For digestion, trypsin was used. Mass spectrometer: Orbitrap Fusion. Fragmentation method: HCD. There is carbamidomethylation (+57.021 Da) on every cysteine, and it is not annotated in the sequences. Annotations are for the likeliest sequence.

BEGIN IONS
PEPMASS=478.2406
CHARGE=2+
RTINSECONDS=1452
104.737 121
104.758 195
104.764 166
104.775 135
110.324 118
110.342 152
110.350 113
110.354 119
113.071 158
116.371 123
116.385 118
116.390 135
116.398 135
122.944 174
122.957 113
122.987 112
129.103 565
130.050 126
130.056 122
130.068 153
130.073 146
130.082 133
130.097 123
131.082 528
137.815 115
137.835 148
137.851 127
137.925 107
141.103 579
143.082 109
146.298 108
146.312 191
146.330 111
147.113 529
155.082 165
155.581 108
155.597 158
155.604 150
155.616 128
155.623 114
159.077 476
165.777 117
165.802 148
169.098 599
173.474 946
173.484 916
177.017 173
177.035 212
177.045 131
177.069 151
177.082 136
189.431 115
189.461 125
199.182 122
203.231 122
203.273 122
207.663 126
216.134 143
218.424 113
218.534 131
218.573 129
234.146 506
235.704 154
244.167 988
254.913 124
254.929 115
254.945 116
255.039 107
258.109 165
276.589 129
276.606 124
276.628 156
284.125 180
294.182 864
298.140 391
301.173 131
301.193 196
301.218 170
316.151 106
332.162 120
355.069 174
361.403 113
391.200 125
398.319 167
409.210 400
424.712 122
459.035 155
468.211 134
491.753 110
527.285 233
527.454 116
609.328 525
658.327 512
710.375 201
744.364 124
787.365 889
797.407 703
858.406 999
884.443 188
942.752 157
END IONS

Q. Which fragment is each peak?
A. y1-H2O = 129.103; a2 = 131.082; y1 = 147.113; b2 = 159.077; y2 = 294.182; y3-H2O = 391.200; y3 = 409.210; y5 = 609.328; y6 = 710.375; y7 = 797.407; y8 = 884.443

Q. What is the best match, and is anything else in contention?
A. ASSTSIDFK
Assignment confidence: 0.99

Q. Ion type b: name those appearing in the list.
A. b2.

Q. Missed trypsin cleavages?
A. It has none.

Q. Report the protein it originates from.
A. Iron-sulfur cluster-binding protein (DVU_1782, Q72B56), residues 2 to 10.